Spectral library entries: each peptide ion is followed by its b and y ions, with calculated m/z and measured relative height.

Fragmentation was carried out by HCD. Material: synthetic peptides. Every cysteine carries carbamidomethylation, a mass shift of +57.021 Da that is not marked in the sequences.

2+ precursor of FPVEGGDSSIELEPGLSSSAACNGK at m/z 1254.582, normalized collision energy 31
147.113 10 y1
204.134 32 y2
245.128 106 b2
318.177 68 y3
344.197 64 b3
473.239 100 b4
478.208 128 y4
530.261 23 b5
549.245 130 y5
587.282 14 b6
620.282 73 y6
702.309 89 b7
707.314 91 y7
789.341 26 b8
794.346 97 y8
876.373 48 b9
881.378 168 y9
961.444 27 y19 2+
989.457 44 b10
994.462 32 y10
1051.484 48 y11
1118.500 85 b11
1132.521 26 y23 2+
1148.536 999 y12
1181.047 14 y24 2+
1231.584 46 b12
1277.579 129 y13
1360.627 104 b13
1390.663 84 y14
1519.706 103 y15
1627.785 11 b16
1632.790 32 y16
1719.822 21 y17
1806.854 26 y18

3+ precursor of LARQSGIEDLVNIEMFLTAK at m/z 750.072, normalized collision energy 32
147.113 124 y1
185.128 38 b2
218.150 87 y2
319.198 281 y3
341.230 38 b3
363.716 39 b7 2+
428.238 68 b8 2+
432.282 172 y4
469.288 16 b4
485.751 991 b9 2+
533.784 47 y9 2+
542.293 277 b10 2+
556.320 53 b5
579.350 197 y5
583.318 34 y10 2+
591.828 88 b11 2+
613.342 175 b6
648.849 67 b12 2+
705.391 127 b13 2+
710.391 290 y6
726.426 276 b7
761.895 31 y13 2+
769.912 18 b14 2+
839.433 725 y7
855.468 153 b8
952.517 282 y8
970.495 999 b9
1051.551 32 b19 2+
1066.560 750 y9
1083.579 462 b10
1165.629 201 y10
1182.648 168 b11
1296.691 92 b12
1393.740 14 y12

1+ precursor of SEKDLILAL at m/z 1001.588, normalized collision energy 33
203.139 10 y2
217.082 42 b2
316.223 12 y3
345.177 98 b3
460.204 687 b4
573.288 999 b5
686.372 872 b6
785.513 35 y7
799.456 313 b7
870.493 229 b8

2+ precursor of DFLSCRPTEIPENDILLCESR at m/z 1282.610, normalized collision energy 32
175.119 95 y1
262.151 239 y2
263.103 33 b2
551.224 61 y4
664.308 37 y5
777.392 65 y6
779.350 205 b6
780.362 22 b13 2+
890.476 518 y7
894.417 36 b15 2+
971.489 22 y16 2+
1005.503 25 y8
1051.504 22 y17 2+
1106.494 142 b9
1119.546 109 y9
1219.578 223 b10
1225.096 999 y20 2+
1345.642 246 y11
1445.673 34 b12
1458.726 87 y12
1674.743 207 b14

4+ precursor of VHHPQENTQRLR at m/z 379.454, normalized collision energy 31
237.135 173 b2
374.194 220 b3
381.207 458 y9 3+
394.230 63 y6 2+
426.894 116 y10 3+
458.752 268 y7 2+
472.580 221 y11 3+
522.781 482 y8 2+
571.307 999 y9 2+
639.837 59 y10 2+

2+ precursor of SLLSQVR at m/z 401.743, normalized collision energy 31
175.119 73 y1
201.123 237 b2
274.187 27 y2
301.685 12 y5 2+
314.207 13 b3
402.246 76 y3
489.278 510 y4
602.362 999 y5
715.446 11 y6

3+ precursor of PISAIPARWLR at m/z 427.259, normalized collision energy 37
175.119 999 y1
211.144 934 b2
288.203 116 y2
369.213 407 b4
399.740 347 y6 2+
456.282 96 y7 2+
474.282 130 y3
482.297 277 b5
535.317 761 y9 2+
591.859 347 y10 2+
798.473 208 y6

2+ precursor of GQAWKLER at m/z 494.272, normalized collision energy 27
175.119 275 y1
186.087 999 b2
257.124 561 b3
273.174 24 y4 2+
304.162 153 y2
366.214 171 y5 2+
401.732 873 y6 2+
407.216 5 b7 2+
417.246 499 y3
443.204 112 b4
465.761 124 y7 2+
545.341 725 y4
571.299 14 b5
684.383 40 b6
731.420 745 y5
802.457 979 y6
813.425 73 b7

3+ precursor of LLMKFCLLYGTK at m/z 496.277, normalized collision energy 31
147.113 455 y1
227.175 442 b2
248.160 130 y2
305.182 303 y3
397.209 89 b6 2+
468.245 524 y4
565.307 965 y9 2+
581.329 322 y5
630.828 999 y10 2+
687.370 565 y11 2+
694.413 179 y6
793.410 125 b6
854.444 368 y7
1001.512 813 y8
1129.607 133 y9

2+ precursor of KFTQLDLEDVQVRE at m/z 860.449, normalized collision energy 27
148.060 154 y1
276.171 323 b2
531.289 267 y4
618.361 156 b5
630.357 407 y5
733.388 313 b6
745.384 460 y6
846.472 999 b7
874.427 362 y7
987.511 460 y8
1090.542 226 b9
1102.537 787 y9
1215.622 546 y10
1444.728 251 y12

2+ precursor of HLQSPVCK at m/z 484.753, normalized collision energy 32
147.113 282 y1
251.150 999 b2
282.150 113 b5 2+
307.143 855 y2
379.209 179 b3
406.212 49 y3
466.241 387 b4
503.265 441 y4
590.297 321 y5
662.362 521 b6
718.355 409 y6
822.393 85 b7
831.439 475 y7

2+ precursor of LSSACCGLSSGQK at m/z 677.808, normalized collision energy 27
147.113 143 y1
201.123 327 b2
275.171 29 y2
288.155 94 b3
332.193 150 y3
359.193 43 b4
418.700 33 y8 2+
419.225 242 y4
498.716 650 y9 2+
506.257 507 y5
519.223 31 b5
534.234 155 y10 2+
577.750 403 y11 2+
619.341 95 y6
621.266 402 y12 2+
676.362 520 y7
736.275 100 b7
836.393 745 y8
849.359 27 b8
996.424 999 y9
1067.461 402 y10
1154.493 599 y11
1208.503 36 b12
1241.525 251 y12

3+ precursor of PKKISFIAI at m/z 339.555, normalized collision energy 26
132.102 999 y1
203.139 110 y2
226.155 146 b2
351.221 185 b6 2+
407.763 571 b7 2+
443.281 368 b8 2+
467.334 90 b4
554.366 52 b5
701.434 257 b6
814.519 106 b7